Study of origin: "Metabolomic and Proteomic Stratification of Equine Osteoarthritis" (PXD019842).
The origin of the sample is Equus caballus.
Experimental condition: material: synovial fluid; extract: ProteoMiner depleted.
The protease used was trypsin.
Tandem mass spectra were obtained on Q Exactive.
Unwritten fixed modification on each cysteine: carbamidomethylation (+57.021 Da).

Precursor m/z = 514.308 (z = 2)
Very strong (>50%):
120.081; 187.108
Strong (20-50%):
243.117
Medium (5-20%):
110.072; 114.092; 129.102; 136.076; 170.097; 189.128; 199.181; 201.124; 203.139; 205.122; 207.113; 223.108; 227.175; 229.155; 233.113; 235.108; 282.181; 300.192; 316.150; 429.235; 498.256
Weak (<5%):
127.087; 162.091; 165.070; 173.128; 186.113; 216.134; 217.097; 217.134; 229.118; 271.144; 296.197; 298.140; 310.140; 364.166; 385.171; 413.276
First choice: VSLLSDLLPA
Estimated confidence: very weak
Precursor neutral mass: 1026.601 Da
Interpreted peaks: b2 = 187.108, internal-LSD = 316.150, b3-18 = 282.181, b3 = 300.192, internal-LLSD = 429.235, internal-LSD-18 = 298.140, b4 = 413.276